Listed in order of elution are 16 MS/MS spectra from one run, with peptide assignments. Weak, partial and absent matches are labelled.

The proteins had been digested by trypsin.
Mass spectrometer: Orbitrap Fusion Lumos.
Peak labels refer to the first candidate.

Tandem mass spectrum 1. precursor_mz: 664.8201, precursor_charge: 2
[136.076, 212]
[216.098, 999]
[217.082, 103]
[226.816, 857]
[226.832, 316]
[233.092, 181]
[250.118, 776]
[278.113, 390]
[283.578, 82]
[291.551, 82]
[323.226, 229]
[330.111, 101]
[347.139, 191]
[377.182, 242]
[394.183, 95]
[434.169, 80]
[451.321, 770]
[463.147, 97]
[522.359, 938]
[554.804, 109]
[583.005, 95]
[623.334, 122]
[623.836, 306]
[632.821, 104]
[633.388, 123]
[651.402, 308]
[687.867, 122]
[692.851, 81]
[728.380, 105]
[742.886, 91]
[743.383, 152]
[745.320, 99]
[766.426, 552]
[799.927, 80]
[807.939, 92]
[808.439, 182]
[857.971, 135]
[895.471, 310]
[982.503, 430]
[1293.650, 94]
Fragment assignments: b2 (216.098), SE internal (217.082), b3-NH3 (330.111), b3 (347.139), b4 (434.169), y1 (451.321), MSED internal (463.147), y2 (522.359), y3-H2O (633.388), y3 (651.402), y4 (766.426), y5 (895.471), y6 (982.503)
Call: TNMSEDEAK[TMTpro] (99%)
PTMs: a TMTpro tag on K9; Formula: C47[13C]7H90N12[15N]2O22S; Monoisotopic mass: 1327.6250 Da; Bonds covered: 7 of 8; Source protein: Putative arginase (Bd0356, Q6MQV0); Measured neutral mass: 1327.626 Da

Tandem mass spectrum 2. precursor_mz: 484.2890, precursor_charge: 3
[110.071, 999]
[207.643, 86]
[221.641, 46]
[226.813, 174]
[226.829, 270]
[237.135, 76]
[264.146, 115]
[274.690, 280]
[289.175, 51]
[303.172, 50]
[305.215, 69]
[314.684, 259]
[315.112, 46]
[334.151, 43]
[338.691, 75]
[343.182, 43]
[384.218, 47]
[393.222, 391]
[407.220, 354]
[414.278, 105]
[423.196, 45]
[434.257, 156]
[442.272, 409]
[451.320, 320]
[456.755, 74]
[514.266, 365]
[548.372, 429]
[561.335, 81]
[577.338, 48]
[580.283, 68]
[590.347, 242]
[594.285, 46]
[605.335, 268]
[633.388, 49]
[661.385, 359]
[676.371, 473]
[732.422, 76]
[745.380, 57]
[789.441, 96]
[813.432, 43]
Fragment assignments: y2++ (274.690), tag ion (305.215), b1 (434.257), y1 (451.320), y2 (548.372), b3 (590.347), a4 (633.388), b4 (661.385), b5 (732.422), b6 (789.441)
Call: [TMTpro]-Q[Deamidated]VGAAGNPK[TMTpro] (99%)
PTMs: a TMTpro tag on the N-terminus, deamidation on Q1 and a TMTpro tag on K9; Formula: C51[13C]14H109N13[15N]4O19; Monoisotopic mass: 1449.8437 Da; Bonds covered: 7 of 8; Source protein: Probable signale peptide (Bd2606, Q6MK10); Measured neutral mass: 1449.845 Da

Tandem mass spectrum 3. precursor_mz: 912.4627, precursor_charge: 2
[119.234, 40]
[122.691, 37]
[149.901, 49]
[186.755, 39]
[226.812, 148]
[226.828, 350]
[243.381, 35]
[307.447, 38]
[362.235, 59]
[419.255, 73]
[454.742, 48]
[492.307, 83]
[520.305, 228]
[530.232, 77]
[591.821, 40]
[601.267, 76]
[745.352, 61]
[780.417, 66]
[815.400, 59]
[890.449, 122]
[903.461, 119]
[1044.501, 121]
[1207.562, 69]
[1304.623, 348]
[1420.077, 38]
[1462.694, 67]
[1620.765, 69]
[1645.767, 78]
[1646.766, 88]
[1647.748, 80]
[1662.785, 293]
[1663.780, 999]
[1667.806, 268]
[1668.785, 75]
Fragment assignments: b1 (362.235), b2 (419.255), a3 (492.307), b3 (520.305), y6 (530.232), y7 (601.267), b5 (780.417), y9 (815.400), parent-H2O++ (903.461), y12 (1044.501), y13 (1207.562), y14 (1304.623), y16 (1462.694)
Call: [TMTpro]-GGTPYGATTIAGGD[Dehydrated]GSR (50%); [TMTpro]-GGTPYGATTIAGGDGS[Dehydrated]R (35%)
Positional isomers that this scan does not fully resolve.
Measured neutral mass: 1822.911 Da

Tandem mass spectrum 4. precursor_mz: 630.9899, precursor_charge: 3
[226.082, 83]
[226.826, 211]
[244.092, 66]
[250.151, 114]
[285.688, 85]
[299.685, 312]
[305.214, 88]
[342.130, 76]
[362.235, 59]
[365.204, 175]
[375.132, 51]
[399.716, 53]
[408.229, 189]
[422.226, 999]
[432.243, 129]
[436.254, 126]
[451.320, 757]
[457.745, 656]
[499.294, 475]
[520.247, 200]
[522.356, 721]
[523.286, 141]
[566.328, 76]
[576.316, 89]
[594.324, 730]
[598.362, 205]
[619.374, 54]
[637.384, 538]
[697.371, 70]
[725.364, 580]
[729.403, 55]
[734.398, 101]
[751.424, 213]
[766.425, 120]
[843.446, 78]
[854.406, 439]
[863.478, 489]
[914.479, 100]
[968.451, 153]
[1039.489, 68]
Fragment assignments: EN-H2O internal (226.082), EN internal (244.092), tag ion (305.214), MEN internal (375.132), b1 (436.254), y1 (451.320), y2 (522.356), b2 (523.286), a3 (566.328), b3-H2O (576.316), b3 (594.324), y3-H2O (619.374), y3 (637.384), a4 (697.371), b4 (725.364), y4-NH3 (734.398), y4 (751.424), b5 (854.406), b6 (968.451), b7 (1039.489)
Call: [TMTpro]-MSAMENATNN[Deamidated]AK[TMTpro] (95%)
PTMs: a TMTpro tag on the N-terminus, deamidation on N10 and a TMTpro tag on K12; Formula: C65[13C]14H133N17[15N]4O27S2; Monoisotopic mass: 1889.9472 Da; Bonds covered: 11 of 11; Source protein: ATP synthase gamma chain (atpG, Q6MGM6); Measured neutral mass: 1889.948 Da

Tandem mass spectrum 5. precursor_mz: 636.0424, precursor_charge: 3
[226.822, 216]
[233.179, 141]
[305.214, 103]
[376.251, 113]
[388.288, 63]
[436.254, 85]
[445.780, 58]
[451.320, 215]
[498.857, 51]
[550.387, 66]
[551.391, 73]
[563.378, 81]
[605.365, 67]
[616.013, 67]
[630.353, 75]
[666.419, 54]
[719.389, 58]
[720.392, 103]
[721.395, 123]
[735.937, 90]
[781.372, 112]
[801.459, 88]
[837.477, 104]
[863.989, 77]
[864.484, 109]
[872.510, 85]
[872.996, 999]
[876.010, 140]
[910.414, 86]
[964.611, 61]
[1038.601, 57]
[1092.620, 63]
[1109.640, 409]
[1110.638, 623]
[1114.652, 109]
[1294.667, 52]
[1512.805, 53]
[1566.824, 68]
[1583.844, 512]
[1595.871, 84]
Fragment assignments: tag ion (305.214), b1 (436.254), y1 (451.320), y3++ (498.857), y4++ (563.378), y7++ (735.937), b4 (781.372), b5 (910.414)
Call: [TMTpro]-MTQ[Deamidated]DELK[TMTpro]K[TMTpro] (65%)
Measured neutral mass: 1905.105 Da

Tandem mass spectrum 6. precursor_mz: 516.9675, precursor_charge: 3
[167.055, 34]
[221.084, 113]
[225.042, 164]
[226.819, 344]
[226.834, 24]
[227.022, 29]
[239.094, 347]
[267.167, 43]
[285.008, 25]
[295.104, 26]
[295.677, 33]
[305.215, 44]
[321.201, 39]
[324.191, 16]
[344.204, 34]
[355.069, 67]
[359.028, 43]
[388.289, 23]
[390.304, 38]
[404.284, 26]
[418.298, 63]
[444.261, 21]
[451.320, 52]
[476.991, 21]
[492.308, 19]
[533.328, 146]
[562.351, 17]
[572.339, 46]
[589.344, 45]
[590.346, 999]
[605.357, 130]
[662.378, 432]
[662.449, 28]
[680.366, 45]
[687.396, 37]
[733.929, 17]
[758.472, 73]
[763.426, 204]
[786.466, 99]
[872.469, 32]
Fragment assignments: tag ion (305.215), a1 (390.304), b1 (418.298), y1 (451.320), b2 (533.328), a3 (562.351), b3-H2O (572.339), b3 (590.346), y3 (605.357), y4 (662.378), b4 (687.396), a5 (758.472), y5 (763.426), b5 (786.466)
Call: [TMTpro]-LDGPVTGN[Ammonia-loss]GK[TMTpro] (70%)
Measured neutral mass: 1547.881 Da

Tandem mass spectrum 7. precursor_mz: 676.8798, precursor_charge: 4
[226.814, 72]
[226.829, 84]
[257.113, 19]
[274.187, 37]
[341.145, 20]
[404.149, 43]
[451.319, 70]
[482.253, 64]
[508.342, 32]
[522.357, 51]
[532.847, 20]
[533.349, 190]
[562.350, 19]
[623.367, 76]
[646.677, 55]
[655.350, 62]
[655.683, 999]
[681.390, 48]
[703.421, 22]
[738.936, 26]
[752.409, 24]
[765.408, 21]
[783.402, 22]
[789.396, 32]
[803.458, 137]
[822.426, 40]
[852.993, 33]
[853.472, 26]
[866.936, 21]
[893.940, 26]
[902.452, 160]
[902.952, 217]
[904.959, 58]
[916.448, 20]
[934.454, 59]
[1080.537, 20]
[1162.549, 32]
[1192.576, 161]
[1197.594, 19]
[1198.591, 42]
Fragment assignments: PNE internal (341.145), y1 (451.319), y2 (508.342), b4++ (533.349), y3 (623.367), b7++ (703.421), b8++ (738.936), y4 (752.409), b9++ (803.458), b10++ (852.993)
Call: [TMTpro]-SQLK[TMTpro]PNEAEVFTEN[Deamidated]GK[TMTpro] (99%)
PTMs: a TMTpro tag on the N-terminus, a TMTpro tag on K4, deamidation on N14 and a TMTpro tag on K16; Formula: C101[13C]21H197N23[15N]6O38; Monoisotopic mass: 2703.4901 Da; Bonds covered: 9 of 15; Source protein: Probable outer membrane protein (ompA, Q6MK00); Measured neutral mass: 2703.490 Da

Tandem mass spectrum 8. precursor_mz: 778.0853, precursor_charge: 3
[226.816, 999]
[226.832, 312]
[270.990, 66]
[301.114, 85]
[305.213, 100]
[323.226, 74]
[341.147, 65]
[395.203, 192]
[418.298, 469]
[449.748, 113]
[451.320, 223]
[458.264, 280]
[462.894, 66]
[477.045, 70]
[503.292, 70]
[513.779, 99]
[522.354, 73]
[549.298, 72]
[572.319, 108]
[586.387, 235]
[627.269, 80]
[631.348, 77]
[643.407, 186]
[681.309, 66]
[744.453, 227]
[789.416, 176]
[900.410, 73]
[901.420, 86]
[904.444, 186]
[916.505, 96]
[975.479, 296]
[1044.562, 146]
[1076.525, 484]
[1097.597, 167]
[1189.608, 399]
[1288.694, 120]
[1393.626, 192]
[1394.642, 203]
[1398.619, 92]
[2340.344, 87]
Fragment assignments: N[Deamidated]GQ internal (301.114), tag ion (305.213), b1 (418.298), y5 (503.292), b3 (586.387), y6 (631.348), b4 (643.407), b5 (744.453), y8 (789.416), y9 (904.444), b7 (916.505), y10 (975.479), b8 (1044.562), y11 (1076.525), y12 (1189.608), y13 (1288.694)
Call: [TMTpro]-LPAGTN[Deamidated]GQVLTADSAQASGLR (85%)
PTMs: a TMTpro tag on the N-terminus and deamidation on N6; Formula: C92[13C]7H167N27[15N]2O35; Monoisotopic mass: 2331.2355 Da; Bonds covered: 13 of 20; Measured neutral mass: 2331.234 Da

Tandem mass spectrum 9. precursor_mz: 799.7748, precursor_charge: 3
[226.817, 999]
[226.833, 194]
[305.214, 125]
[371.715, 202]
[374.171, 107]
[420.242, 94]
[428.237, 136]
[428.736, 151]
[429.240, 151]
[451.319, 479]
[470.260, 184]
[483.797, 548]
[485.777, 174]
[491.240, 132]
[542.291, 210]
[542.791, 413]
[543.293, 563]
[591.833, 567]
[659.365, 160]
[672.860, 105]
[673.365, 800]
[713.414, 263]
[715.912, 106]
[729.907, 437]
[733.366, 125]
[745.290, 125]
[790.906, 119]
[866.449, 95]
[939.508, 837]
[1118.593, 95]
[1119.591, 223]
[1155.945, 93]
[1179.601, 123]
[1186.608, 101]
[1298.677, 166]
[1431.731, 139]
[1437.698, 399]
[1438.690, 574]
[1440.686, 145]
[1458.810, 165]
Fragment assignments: tag ion (305.214), PEF internal (374.171), y1 (451.319), y5++ (470.260), b3++ (483.797), b5++ (591.833), y8++ (672.860), b6++ (673.365), y3 (713.414), b7++ (729.907), y5 (939.508), y9 (1431.731), b7 (1458.810)
Call: [TMTpro]-K[TMTpro]NN[Deamidated]SEYIPEFDK[TMTpro] (80%); [TMTpro]-K[TMTpro]N[Deamidated]NSEYIPEFDK[TMTpro] (15%)
Positional isomers that this scan does not fully resolve.
Measured neutral mass: 2396.303 Da

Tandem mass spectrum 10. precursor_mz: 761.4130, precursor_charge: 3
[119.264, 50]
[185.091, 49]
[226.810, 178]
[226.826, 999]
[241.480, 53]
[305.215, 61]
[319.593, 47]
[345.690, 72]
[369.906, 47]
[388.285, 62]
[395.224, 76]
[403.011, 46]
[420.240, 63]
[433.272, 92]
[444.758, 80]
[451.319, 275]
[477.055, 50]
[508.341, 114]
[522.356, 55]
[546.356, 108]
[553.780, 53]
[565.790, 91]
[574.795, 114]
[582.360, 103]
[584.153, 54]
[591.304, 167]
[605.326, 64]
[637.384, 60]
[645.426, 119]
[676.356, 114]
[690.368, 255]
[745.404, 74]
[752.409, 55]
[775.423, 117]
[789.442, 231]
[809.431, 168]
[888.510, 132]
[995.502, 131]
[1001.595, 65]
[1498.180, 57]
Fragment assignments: tag ion (305.215), y1 (451.319), y2 (508.341), y7-NH3++ (553.780), b3 (591.304), y3 (637.384), b4 (690.368), y4 (752.409), b5 (789.442), y5 (809.431), b6 (888.510), y6 (995.502), b7 (1001.595)
Call: [TMTpro]-GNN[Deamidated]VVVLGTQWGDEGK[TMTpro] (50%); [TMTpro]-GN[Deamidated]NVVVLGTQWGDEGK[TMTpro] (45%)
Positional isomers that this scan does not fully resolve.
Measured neutral mass: 2281.217 Da

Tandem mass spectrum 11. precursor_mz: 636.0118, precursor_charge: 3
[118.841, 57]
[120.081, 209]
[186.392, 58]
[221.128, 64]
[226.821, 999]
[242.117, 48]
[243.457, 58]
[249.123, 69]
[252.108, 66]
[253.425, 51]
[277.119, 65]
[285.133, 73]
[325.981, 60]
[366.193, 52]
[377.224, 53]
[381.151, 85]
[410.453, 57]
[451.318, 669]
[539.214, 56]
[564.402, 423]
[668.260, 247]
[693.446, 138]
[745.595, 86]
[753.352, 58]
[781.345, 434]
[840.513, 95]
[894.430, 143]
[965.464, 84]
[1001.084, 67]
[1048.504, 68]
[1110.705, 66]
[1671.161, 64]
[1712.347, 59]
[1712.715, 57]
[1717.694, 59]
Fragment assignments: F immonium (120.081), TF-CO internal (221.128), TF internal (249.123), b2 (252.108), FE internal (277.119), b3 (381.151), y1 (451.318), b5 (539.214), y2 (564.402), b6 (668.260), y3 (693.446), a7 (753.352), b7 (781.345), y4 (840.513), b8 (894.430), b9 (965.464), b10-H2O (1048.504)
Call: NHETGELLATFELK[TMTpro] (99%)
PTMs: a TMTpro tag on K14; Formula: C79[13C]7H137N19[15N]2O27; Monoisotopic mass: 1905.0168 Da; Bonds covered: 11 of 13; Measured neutral mass: 1905.014 Da

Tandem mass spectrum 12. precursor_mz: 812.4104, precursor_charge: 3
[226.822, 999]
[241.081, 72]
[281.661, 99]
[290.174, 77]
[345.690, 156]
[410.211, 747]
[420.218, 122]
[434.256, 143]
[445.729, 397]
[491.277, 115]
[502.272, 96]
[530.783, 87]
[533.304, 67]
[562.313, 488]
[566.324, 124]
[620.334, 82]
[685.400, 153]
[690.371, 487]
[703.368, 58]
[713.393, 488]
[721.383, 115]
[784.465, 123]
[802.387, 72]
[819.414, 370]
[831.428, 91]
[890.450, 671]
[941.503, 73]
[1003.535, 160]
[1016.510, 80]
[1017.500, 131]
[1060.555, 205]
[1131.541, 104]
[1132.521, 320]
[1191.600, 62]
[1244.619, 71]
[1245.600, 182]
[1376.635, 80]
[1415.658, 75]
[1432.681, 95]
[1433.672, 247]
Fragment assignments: y4 (420.218), b1 (434.256), b2 (491.277), y5 (533.304), b3 (562.313), y6 (620.334), b4 (690.371), y7-H2O (703.368), y7 (721.383), b5-NH3 (802.387), b5 (819.414), y8-H2O (831.428), b6 (890.450), b7 (1003.535), y10-H2O (1016.510), y10-NH3 (1017.500), b8 (1060.555), y11 (1131.541), b9 (1191.600), y12 (1244.619), y14-NH3 (1415.658), y14 (1432.681)
Call: [TMTpro]-EGAQEALGMLD[Dehydrated]NAQTSISGTR (45%); [TMTpro]-EGAQEALGMLDNAQT[Dehydrated]SISGTR (30%)
Positional isomers that this scan does not fully resolve.
Measured neutral mass: 2434.209 Da

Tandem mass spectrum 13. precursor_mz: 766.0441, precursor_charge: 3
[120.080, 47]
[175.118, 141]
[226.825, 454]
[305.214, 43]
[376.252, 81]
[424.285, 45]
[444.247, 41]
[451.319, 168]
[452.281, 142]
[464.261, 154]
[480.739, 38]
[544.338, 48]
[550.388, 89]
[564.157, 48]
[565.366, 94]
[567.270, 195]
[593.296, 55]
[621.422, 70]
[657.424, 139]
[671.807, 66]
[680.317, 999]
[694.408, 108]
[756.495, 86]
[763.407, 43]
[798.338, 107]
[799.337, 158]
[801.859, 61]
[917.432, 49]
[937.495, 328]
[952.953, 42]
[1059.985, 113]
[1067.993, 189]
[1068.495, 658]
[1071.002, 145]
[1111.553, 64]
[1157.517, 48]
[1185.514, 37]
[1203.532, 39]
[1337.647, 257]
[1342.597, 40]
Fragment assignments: F immonium (120.080), y1 (175.118), tag ion (305.214), a1 (424.285), b1 (452.281), y4 (464.261), b2 (565.366), y5 (593.296), y12-NH3++ (671.807), y12++ (680.317), b3 (694.408), y7 (763.407), y14++ (801.859), b5 (937.495), y10 (1111.553), y12-NH3 (1342.597)
Call: [TMTpro]-FIEQDPEGQYGLEAAFR and a sodium ion in place of a proton (+21.982 Da), position not fixed by the fragments (90%)
Measured neutral mass: 2295.110 Da

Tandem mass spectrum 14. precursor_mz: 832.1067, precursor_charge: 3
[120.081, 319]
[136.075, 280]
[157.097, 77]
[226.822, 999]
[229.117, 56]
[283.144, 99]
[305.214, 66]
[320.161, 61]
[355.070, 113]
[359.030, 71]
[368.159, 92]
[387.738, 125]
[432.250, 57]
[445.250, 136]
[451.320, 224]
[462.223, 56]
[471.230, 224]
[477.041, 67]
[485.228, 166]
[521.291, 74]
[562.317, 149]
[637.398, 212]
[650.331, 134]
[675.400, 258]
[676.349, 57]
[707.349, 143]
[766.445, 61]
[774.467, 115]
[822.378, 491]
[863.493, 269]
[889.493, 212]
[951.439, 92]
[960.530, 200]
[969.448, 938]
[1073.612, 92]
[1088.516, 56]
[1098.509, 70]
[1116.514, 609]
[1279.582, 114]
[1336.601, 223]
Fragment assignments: tag ion (305.214), y4++ (432.250), y1 (451.320), b3 (562.317), y2 (637.398), b4 (675.400), y3 (766.445), y4 (863.493)
Call: [TMTpro]-AADLIDALGQEN[Deamidated]NPEWK[TMTpro] via the M+1 peak (40%); [TMTpro]-AADLIDALGQENN[Deamidated]PEWK[TMTpro] via the M+1 peak (25%); [TMTpro]-AADLIDALGQ[Deamidated]ENNPEWK[TMTpro] via the M+1 peak (10%)
Measured neutral mass: 2493.298 Da (M+1 peak)

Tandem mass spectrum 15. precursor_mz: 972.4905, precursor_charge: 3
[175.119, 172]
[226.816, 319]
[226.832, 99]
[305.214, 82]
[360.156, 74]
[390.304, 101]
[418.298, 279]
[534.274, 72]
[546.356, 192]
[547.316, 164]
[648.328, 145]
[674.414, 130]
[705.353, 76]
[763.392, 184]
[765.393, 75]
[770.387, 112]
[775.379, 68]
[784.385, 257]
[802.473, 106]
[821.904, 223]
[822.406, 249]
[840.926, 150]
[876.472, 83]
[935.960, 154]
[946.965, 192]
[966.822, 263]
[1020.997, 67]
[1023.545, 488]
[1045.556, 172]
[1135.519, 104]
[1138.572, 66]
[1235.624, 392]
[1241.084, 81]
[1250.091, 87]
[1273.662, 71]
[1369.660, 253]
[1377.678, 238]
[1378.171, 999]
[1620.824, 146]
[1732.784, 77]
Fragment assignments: y1 (175.119), tag ion (305.214), PDF internal (360.156), a1 (390.304), b1 (418.298), b2 (546.356), y5 (547.316), b3 (674.414), y7 (763.392), b4 (802.473), y8 (876.472), y17++ (935.960), parent-NH3+++ (966.822), y9 (1023.545), b6 (1045.556), y10 (1138.572), y11 (1235.624), y22-NH3++ (1241.084), y15 (1620.824)
Call: [TMTpro]-IQQQQDIDNGTLPDFISETASIR, carrying a sodium ion in place of a proton (+21.982 Da) at an undetermined site (90%)
Measured neutral mass: 2914.450 Da

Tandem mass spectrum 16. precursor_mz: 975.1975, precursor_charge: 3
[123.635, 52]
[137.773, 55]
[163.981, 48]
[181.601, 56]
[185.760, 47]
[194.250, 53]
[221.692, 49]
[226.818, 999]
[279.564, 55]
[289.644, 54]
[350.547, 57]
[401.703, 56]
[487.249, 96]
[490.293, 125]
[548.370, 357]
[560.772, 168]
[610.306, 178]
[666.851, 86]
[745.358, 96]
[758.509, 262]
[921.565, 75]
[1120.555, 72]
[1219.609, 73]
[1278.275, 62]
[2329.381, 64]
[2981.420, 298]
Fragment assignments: b3 (490.293), y2 (548.370), y4 (758.509), y5 (921.565), b9 (1120.555), b10 (1219.609)
Call: [TMTpro]-GGAPSTSEEVLEELALDYPLPK[TMTpro] (90%)
PTMs: a TMTpro tag on the N-terminus and a TMTpro tag on K22; Formula: C119[13C]14H213N25[15N]4O43; Monoisotopic mass: 2922.5723 Da; Bonds covered: 6 of 21; Measured neutral mass: 2922.571 Da